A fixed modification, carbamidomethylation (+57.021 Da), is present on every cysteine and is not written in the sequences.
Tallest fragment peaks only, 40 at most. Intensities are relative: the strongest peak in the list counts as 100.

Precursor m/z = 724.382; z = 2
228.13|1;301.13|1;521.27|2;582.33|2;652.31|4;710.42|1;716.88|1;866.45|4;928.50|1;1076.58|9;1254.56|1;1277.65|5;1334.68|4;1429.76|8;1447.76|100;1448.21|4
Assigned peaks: 521.27 y4, 652.31 y5, 866.45 y6, 1076.58 y8, 1277.65 y11, 1334.68 y12, 228.13 b3, 582.33 b7, 1447.76 prec
Ranking:
1. IGGGSPIK(hib)MWTSK | 0.90
Elemental formula: C65H106N16O19S
Explained intensity: 88%
Bonds covered: 7 of 12
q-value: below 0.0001
Source protein: Ferrochelatase, mitochondrial (Fech, P22315)
Location: 125-137
Residues whose order the peaks leave open: G4-S5, P6-I7, W10-K13

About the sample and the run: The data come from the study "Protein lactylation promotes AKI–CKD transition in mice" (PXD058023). Species sampled: Mus musculus. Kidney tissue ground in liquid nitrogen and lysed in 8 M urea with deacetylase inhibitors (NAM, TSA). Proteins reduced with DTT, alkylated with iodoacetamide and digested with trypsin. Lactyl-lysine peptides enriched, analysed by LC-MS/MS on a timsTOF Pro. Recorded for this sample: material: kidney. The enzyme used for digestion was trypsin. Run on timsTOF Pro. Note that fragments of known charge are reported as if singly charged.